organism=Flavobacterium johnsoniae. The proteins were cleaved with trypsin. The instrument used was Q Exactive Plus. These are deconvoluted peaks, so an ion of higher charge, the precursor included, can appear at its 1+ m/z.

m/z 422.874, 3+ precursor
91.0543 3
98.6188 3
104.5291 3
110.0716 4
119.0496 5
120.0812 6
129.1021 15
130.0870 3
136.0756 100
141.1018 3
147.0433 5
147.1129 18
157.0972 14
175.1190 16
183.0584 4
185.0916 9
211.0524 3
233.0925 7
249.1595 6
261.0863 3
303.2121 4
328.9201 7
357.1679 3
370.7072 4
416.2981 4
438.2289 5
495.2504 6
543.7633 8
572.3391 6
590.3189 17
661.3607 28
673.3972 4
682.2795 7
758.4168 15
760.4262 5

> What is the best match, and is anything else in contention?
YNNDSEQLKR
Certainty: almost certain, 99%
Other contenders: n/a

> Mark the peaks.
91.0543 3 [n/a]
98.6188 3 [n/a]
104.5291 3 [n/a]
110.0716 4 [n/a]
119.0496 5 [n/a]
120.0812 6 [n/a]
129.1021 15 [n/a]
130.0870 3 [n/a]
136.0756 100 [Imm-Y]
141.1018 3 [n/a]
147.0433 5 [n/a]
147.1129 18 [n/a]
157.0972 14 [n/a]
175.1190 16 [y1]
183.0584 4 [n/a]
185.0916 9 [n/a]
211.0524 3 [n/a]
233.0925 7 [n/a]
249.1595 6 [n/a]
261.0863 3 [b2-NH3]
303.2121 4 [y2]
328.9201 7 [n/a]
357.1679 3 [n/a]
370.7072 4 [n/a]
416.2981 4 [y3]
438.2289 5 [y7^2]
495.2504 6 [y8^2]
543.7633 8 [y9-NH3^2]
572.3391 6 [n/a]
590.3189 17 [n/a]
661.3607 28 [n/a]
673.3972 4 [y5]
682.2795 7 [n/a]
758.4168 15 [n/a]
760.4262 5 [y6]

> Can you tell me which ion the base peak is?
What appears at m/z 136.0756 is Imm-Y, namely the immonium ion of tyrosine.